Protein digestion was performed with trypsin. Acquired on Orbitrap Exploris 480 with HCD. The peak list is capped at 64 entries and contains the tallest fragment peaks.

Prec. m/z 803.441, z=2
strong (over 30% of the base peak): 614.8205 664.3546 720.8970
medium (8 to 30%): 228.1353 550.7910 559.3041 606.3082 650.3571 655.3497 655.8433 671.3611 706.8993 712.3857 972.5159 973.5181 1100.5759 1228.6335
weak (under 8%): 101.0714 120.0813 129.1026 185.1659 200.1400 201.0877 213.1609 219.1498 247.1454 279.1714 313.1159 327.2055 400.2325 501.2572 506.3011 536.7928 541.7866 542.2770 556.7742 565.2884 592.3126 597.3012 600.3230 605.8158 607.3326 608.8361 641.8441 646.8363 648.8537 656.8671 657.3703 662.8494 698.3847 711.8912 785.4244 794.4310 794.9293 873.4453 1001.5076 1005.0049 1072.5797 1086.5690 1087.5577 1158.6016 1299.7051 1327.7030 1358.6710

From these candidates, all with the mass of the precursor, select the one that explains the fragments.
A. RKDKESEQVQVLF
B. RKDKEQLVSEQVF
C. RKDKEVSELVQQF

A fits best.

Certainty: secure
Peak assignments: 101.0714: imm. Q; 120.0813: imm. F; 185.1659: internal VL-28; 200.1400: internal QV-28; 213.1609: internal VL; 228.1353: internal QV; 279.1714: y2; 327.2055: internal VQV; 400.2325: b3; 501.2572: b8^2; 506.3011: y4; 541.7866: b9-18^2; 542.2770: b9-17^2; 550.7910: b9^2; 605.8158: b10-18^2; 606.3082: b10-17^2; 614.8205: b10^2; 655.3497: b11-18^2; 655.8433: b11-17^2; 657.3703: b5; 664.3546: b11^2; 711.8912: b12-18^2; 712.3857: b12-17^2; 720.8970: b12^2; 794.4310: precursor-18^2; 794.9293: precursor-17^2; 873.4453: b7; 1001.5076: b8; 1072.5797: a9; 1100.5759: b9; 1228.6335: b10; 1299.7051: a11; 1327.7030: b11